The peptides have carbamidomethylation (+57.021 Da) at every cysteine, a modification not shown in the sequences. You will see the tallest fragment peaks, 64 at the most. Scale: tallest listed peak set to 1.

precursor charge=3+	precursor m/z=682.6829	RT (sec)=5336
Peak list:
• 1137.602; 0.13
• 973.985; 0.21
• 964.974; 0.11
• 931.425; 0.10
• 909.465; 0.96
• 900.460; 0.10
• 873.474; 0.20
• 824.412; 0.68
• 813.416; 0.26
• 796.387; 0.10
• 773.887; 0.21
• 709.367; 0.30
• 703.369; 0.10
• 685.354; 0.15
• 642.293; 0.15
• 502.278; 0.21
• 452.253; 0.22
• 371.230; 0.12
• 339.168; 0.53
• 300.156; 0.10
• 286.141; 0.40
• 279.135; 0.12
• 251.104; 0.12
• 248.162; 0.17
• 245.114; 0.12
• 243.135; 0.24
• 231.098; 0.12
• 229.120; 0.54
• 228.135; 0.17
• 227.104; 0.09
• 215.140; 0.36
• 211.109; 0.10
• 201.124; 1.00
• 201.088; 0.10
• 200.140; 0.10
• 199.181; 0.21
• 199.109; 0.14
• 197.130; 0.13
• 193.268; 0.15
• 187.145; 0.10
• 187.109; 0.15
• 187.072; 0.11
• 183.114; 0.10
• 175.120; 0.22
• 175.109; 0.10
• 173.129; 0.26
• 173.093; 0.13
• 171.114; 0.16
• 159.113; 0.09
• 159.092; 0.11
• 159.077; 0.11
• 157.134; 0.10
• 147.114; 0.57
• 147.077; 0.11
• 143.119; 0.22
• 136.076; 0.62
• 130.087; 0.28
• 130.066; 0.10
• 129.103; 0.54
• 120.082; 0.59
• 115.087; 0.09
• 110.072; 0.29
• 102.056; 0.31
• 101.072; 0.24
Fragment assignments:
102.056 imm(E)
129.103 y(1)-H2O
130.087 y(1)-NH3
147.114 y(1)
201.124 a(2)
211.109 b(2)-H2O
229.120 b(2)
248.162 y(2)
286.141 b(3)
300.156 int EGL
709.367 y(12)²⁺
773.887 y(13)²⁺
824.412 y(14)²⁺
900.460 y(16)-H2O²⁺
909.465 y(16)²⁺
964.974 y(17)-H2O²⁺
973.985 y(17)²⁺
Best match: VEGLTEAEEEELRAELTK
Confidence in the match: fairly high, 90%
Not ruled out: n/a
Mods: none; Elemental formula: C86H144N22O35; Matched intensity: 44%; Protein match: Tumor protein D54 (TPD52L2, O43399); Position in protein: 38-55; Precursor neutral mass: 2045.027 Da

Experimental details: The biological source of the sample is Homo sapiens. Sample details: material: saliva; clinical group: healthy; fraction: 2. The peptide ions were fragmented by HCD.